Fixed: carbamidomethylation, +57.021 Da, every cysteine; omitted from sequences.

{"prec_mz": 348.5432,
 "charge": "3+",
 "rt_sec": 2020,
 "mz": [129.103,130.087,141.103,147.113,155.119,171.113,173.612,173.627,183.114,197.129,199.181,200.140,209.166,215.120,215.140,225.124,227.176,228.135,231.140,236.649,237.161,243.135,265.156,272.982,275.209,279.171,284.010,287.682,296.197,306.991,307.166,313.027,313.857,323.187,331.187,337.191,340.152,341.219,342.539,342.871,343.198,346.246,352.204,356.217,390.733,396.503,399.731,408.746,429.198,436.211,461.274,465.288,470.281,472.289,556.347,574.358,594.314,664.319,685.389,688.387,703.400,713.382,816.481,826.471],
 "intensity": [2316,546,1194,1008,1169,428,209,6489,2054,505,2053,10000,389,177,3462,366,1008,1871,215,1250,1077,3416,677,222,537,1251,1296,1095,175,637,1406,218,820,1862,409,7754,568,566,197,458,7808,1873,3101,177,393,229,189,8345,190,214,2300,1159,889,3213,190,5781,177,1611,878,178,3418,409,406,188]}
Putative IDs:
  NLLELDAKK, high
PTMs: none
Error: +5.3 ppm
Matched intensity: 69%
Cleavages seen: 8 of 8
Organism: Homo sapiens
Neutral mass: 1042.608 Da
Order taken from the database: none
Marked peaks: a2 = 200.140 | y7++ = 408.746 | y6-H2O++ = 343.198 | y3++ = 173.627 | y5 = 574.358 | internal LE-CO = 215.140 | y6 = 703.400 | internal LE = 243.135 | y6++ = 352.204 | y1-H2O = 129.103 | y4 = 461.274 | internal LL-CO = 199.181 | y3 = 346.246 | b2 = 228.135 | y5-NH3++ = 279.171 | y8++ = 465.288 | y5++ = 287.682 | y1 = 147.113 | internal LL = 227.176 | y6-H2O = 685.389 | b3 = 341.219 | y1-NH3 = 130.087 | y2 = 275.209 | parent-NH3+++ = 342.871 | y7 = 816.481 | internal LE-H2O = 225.124 | y4++ = 231.140 | parent-H2O+++ = 342.539 | internal ELDA = 429.198 | y5-H2O = 556.347 | internal LLE = 356.217

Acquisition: In terms of species, the sample is from Homo sapiens. Enzyme used for proteolysis: trypsin. Peptides were fragmented with HCD.